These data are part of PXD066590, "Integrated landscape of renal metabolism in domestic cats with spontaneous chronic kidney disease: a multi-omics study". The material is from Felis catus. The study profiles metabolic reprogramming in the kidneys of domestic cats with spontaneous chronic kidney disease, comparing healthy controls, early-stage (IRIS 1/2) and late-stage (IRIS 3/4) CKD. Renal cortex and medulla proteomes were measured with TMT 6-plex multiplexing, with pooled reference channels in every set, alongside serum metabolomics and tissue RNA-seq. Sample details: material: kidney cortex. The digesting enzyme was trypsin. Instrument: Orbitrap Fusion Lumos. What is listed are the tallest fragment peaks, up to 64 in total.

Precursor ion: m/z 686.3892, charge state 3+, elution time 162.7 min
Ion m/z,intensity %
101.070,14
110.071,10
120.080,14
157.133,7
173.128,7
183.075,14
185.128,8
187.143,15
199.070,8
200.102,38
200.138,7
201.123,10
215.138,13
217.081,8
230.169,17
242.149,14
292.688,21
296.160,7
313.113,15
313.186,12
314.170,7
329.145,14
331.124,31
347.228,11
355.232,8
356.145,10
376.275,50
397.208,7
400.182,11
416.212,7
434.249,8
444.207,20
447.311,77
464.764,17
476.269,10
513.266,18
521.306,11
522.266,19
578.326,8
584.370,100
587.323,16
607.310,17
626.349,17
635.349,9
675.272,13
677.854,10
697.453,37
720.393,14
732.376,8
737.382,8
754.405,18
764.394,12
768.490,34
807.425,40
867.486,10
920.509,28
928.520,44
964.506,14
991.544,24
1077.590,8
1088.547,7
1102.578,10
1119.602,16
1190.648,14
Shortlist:
#1 TLLAPEEILLSIEIPYSR (confidence 0.90)
Modified residues: none
Chemical formula: C95H157N21O29
Monoisotopic mass: 2056.1456 Da
Mass error: +0.1 ppm
Explained intensity: 12%
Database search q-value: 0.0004
Measured neutral mass: 2056.146 Da
Order not fixed by the main ion series: T1-L2, L3-E7, S11-I12, P15-R18
Interpreted peaks: y4 522.266, y5 635.349, y6 764.394, y8 964.506, y9 1077.590, b2 215.138, b7 754.405, b8 867.486, y10-NH3++ 587.323, a2 187.143